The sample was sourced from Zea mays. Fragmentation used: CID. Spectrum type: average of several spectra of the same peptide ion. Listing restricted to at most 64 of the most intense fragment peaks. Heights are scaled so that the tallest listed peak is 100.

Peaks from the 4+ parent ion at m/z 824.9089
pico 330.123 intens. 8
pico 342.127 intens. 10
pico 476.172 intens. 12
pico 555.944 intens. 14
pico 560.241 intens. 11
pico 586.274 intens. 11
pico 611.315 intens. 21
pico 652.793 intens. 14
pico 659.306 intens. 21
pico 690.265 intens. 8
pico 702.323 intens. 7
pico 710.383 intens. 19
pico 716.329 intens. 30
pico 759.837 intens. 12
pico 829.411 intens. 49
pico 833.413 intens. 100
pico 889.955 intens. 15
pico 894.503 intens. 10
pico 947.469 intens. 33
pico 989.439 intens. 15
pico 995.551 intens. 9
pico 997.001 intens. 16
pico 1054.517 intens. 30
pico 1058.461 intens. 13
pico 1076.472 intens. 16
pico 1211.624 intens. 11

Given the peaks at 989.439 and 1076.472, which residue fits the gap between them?
Between the peaks lies a gap of 87.033, matching serine (S), for which the residue mass is 87.032.

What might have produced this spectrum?
KAC(+57.02)AEVGIC(+57.02)SIDVDLPEDISETALVAEVHR
Certainty: 99%

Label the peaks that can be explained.
y5 = 611.315 | y6 = 710.383 | y8 = 894.503 | y9 = 995.551 | y11 = 1211.624 | y15^2+ = 833.413 | y15^3+ = 555.944 | y16^2+ = 889.955 | y17^2+ = 947.469 | y18^2+ = 997.001 | y19^2+ = 1054.517 | b5 = 560.241 | b6 = 659.306 | b7 = 716.329 | b8 = 829.411 | b9 = 989.439 | b10 = 1076.472 | b12^2+ = 652.793 | b13^2+ = 702.323 | b14^2+ = 759.837 | b10-18 = 1058.461 | b11-18^2+ = 586.274 | internal DVD = 330.123 | internal PED = 342.127 | internal C(+57.02)SID = 476.172